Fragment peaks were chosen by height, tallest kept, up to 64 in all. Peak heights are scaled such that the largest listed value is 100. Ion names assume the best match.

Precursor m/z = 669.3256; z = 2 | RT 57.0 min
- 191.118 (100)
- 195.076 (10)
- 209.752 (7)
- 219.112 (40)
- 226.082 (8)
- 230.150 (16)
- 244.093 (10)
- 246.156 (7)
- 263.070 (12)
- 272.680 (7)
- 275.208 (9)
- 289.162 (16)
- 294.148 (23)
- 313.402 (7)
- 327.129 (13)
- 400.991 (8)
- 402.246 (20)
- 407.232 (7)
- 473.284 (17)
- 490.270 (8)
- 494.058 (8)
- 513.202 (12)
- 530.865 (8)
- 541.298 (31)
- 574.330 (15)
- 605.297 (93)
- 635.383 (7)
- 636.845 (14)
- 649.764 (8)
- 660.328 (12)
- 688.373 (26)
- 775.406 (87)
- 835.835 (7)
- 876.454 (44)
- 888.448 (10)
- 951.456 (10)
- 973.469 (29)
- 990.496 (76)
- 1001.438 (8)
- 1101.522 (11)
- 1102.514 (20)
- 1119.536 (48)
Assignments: y2 +NR = 289.162 | y3 +L = 402.246 | y4 +A = 473.284 | y5 +T = 574.330 | y6 +N = 688.373 | y7 +S = 775.406 | y8 +T = 876.454 | y9 +N = 990.496 | y10 +E = 1119.536 | b2 +AF = 219.112 | y9-17 = 973.469 | y10-18 = 1101.522 | y10-17 = 1102.514 | a2 = 191.118 | int EN-18 = 226.082 | int EN = 244.093
Leading candidate: AFENTSNTALNR (confidence 99%)
Mods: none | Molecular formula: C55H88N18O21 | Precursor error: -0.4 ppm | Bonds covered: 9 of 11 | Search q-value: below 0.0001 | Protein: VWFA domain-containing protein (CT2278, Q8KA90) | Residues: 242-253 | Protein's organism: Chlorobaculum tepidum | Precursor neutral mass: 1336.637 Da | Residues the ladder does not order: A1-F2, N11-R12

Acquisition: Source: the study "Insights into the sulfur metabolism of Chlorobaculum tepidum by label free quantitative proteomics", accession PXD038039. The sample was obtained from Chlorobaculum tepidum TLS. Recorded for this sample: material: whole cell lysate; time: 40 hours post incubation. Digestion of the proteins employed trypsin. Fragmentation type: HCD.